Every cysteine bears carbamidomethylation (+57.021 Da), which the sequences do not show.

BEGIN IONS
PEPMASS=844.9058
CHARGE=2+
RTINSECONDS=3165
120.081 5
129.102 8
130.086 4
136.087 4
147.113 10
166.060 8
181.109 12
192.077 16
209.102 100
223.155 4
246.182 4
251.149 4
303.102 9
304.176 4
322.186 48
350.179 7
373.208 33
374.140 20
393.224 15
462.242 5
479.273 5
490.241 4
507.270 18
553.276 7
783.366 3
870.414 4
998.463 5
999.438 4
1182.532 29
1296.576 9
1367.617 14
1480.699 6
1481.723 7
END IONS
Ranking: {"AHIANPSGASTECFVK": 0.99}
Mods: only the fixed ones | Elemental formula: C72H113N21O24S | Theoretical neutral mass: 1687.7988 Da | Intensity explained: 74% | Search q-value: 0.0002 | Protein match: Filamin B (Flnb, A0A0G2JXT8) | Position in protein: 1268-1283 | Protein's organism: Rattus norvegicus | Measured neutral mass: 1687.797 Da | Stretches of unproven order: A1-H2, P6-S7, G8-A9, T11-E12
Identified fragments:
m/z 120.081: imm(F)
m/z 129.102: y1-H2O
m/z 130.086: y1-NH3
m/z 147.113: y1
m/z 181.109: a2
m/z 209.102: b2
m/z 223.155: internal-HI-CO
m/z 246.182: y2
m/z 251.149: internal-HI
m/z 304.176: b3-H2O
m/z 322.186: b3
m/z 393.224: b4
m/z 479.273: a5
m/z 490.241: b5-NH3
m/z 507.270: b5
m/z 553.276: y4
m/z 783.366: y6
m/z 870.414: y7
m/z 998.463: y9
m/z 1182.532: y11
m/z 1296.576: b13
m/z 1367.617: y13
m/z 1480.699: y14

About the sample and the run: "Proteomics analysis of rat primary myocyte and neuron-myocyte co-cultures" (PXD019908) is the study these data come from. The sample comes from Rattus norvegicus. Recorded for this sample: material: neonatal cardiomyocyte and sympathetic neuron co-culture cells; treatment: co-culture with sympathetic stellate neurons. Digested with trypsin. Note that the instrument was Q Exactive.